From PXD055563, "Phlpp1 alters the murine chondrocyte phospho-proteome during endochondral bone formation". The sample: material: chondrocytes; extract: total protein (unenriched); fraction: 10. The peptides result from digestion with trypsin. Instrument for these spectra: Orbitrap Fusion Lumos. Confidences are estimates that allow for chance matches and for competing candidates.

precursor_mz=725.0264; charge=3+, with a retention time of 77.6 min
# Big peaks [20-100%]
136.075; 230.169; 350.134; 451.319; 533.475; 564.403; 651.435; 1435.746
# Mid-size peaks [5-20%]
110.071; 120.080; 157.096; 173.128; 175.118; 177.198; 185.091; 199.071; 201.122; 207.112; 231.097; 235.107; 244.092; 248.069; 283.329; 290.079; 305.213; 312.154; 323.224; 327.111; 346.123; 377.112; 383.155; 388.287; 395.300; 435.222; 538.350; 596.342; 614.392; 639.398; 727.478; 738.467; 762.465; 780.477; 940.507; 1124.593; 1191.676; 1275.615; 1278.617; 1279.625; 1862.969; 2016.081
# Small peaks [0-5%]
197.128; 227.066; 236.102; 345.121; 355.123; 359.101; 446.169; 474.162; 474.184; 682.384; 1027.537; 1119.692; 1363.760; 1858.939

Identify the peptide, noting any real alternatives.
1. YADLTEDQLPSC(cam)ESLK(tmtpro), probability 99%

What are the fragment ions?
mz,ion
136.075,Imm-Y
207.112,a2
235.107,b2
305.213,whole tag
327.111,internal-PSC(cam)-H2O
345.121,internal-PSC(cam)
346.123,internal-TED
350.134,b3
359.101,internal-SC(cam)E-H2O
377.112,internal-SC(cam)E
451.319,y1
474.162,internal-PSC(cam)E
474.184,internal-TEDQ
564.403,y2
651.435,y3
762.465,y4-H2O
780.477,y4
940.507,y5
1027.537,y6
1124.593,y7